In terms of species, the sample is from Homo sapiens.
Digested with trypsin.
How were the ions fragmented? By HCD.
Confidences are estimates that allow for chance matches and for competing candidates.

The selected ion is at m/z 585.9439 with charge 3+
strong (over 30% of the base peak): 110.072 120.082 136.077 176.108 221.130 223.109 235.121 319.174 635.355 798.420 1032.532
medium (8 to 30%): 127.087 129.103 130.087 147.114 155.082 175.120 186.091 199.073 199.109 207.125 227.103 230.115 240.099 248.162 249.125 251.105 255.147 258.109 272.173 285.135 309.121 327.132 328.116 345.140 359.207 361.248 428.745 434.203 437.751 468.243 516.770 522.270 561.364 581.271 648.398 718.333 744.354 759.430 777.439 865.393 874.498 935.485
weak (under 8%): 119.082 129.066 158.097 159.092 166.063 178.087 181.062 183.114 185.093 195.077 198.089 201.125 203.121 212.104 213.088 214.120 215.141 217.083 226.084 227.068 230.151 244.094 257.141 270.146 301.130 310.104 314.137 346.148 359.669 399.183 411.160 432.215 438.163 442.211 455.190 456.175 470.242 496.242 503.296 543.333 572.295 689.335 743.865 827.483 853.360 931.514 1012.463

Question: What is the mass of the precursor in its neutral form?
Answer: Neutral mass = 3 × (m/z − 1.00728) = 1754.810 Da.

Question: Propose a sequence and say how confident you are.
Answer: SYQESETGPESSIITK
ID confidence: strong

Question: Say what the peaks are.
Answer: 223.109 = a2, 136.077 = Imm-Y, 129.103 = y1-H2O, 648.398 = y6, 248.162 = y2, 327.132 = internal-QES-H2O, 777.439 = y7, 437.751 = y8++, 874.498 = y8, 147.114 = y1, 361.248 = y3, 345.140 = internal-QES, 251.105 = b2, 130.087 = y1-NH3, 428.745 = y8-H2O++, 561.364 = y5, 759.430 = y7-H2O, 931.514 = y9, 572.295 = y11-H2O++, 230.151 = y2-H2O, 314.137 = internal-PES

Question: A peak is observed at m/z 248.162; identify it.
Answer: The peak at m/z 248.162 is y2: the last 2 residues (TK), charge 1+.

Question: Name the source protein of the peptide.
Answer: P2X purinoceptor 2 (P2RX2, Q9UBL9), residues 66 to 81.

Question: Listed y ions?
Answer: y1, y2, y3, y5, y6, y7, y8 and y9.